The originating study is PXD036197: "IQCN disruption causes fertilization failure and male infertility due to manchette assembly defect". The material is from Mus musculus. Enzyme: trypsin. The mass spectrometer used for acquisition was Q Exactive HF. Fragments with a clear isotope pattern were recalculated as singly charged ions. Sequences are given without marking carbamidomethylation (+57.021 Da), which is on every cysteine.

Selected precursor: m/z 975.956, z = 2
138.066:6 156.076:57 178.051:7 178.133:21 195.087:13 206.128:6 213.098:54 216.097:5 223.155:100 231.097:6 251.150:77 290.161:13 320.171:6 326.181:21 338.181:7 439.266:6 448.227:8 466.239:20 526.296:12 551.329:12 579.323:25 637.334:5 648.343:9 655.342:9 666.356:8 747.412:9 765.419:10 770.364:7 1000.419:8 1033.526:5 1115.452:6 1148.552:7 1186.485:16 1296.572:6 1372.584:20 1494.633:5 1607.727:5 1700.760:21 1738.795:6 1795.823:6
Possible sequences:
1. HISQISVADDDDESLLGH [0.99]
Theoretical neutral mass: 1949.8967 Da
Intensity explained: 90%
Bonds covered: 15 of 17
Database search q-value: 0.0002
From protein: Adenosine 5'-monophosphoramidase HINT1 (Hint1, P70349)
Position in protein: 59-76
Organism: Mus musculus
Precursor neutral mass: 1949.897 Da
Termini: one end was not made by the enzyme
Annotation:
- y(1)-H2O, 138.066
- y(1), 156.076
- y(2)-H2O, 195.087
- y(2), 213.098
- int SQ, 216.097
- a(2), 223.155
- b(2), 251.150
- b(3)-H2O, 320.171
- y(3), 326.181
- b(3), 338.181
- y(4), 439.266
- b(4)-H2O, 448.227
- b(4), 466.239
- y(5), 526.296
- a(5), 551.329
- b(5), 579.323
- y(6)-H2O, 637.334
- b(6)-H2O, 648.343
- y(6), 655.342
- b(6), 666.356
- b(7)-H2O, 747.412
- b(7), 765.419
- y(7), 770.364
- y(9), 1000.419
- y(10), 1115.452
- y(11), 1186.485
- b(12), 1296.572
- y(13), 1372.584
- b(14)-H2O, 1494.633
- b(15)-H2O, 1607.727
- y(16), 1700.760
- b(16), 1738.795
- b(17), 1795.823